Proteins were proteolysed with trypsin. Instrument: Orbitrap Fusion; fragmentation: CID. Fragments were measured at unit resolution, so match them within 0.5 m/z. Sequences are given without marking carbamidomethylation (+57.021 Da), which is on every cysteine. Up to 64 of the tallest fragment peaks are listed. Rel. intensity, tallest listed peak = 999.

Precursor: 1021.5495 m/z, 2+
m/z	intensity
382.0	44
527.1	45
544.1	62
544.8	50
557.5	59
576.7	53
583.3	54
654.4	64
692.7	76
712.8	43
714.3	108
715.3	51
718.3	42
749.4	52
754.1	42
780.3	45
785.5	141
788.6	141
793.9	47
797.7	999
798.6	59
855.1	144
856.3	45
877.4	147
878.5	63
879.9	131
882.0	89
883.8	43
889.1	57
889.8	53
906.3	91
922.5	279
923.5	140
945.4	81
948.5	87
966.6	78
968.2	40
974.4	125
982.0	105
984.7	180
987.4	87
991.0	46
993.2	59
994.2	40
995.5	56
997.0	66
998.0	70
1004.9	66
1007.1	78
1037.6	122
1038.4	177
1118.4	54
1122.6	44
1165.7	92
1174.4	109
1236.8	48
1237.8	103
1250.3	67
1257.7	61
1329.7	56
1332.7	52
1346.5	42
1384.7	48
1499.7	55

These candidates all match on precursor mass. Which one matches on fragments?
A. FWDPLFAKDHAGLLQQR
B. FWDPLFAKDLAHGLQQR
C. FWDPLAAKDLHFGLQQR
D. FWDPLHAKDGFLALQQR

Option A. Ion matches (b and y): 15 for A, 12 for B, 7 for C and 8 for D.

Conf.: 99%
Peak assignments: y6 (714.3) | y7 (785.5) | y8 (922.5) | y9 (1037.6) | y10 (1165.7) | y11 (1236.8) | y14++ (797.7) | y15++ (855.1) | y16++ (948.5) | b7 (877.4) | b10 (1257.7) | y14-H2O++ or b6-H2O (788.6) | y6 13C (715.3) | b7 13C (878.5) | y8 13C (923.5)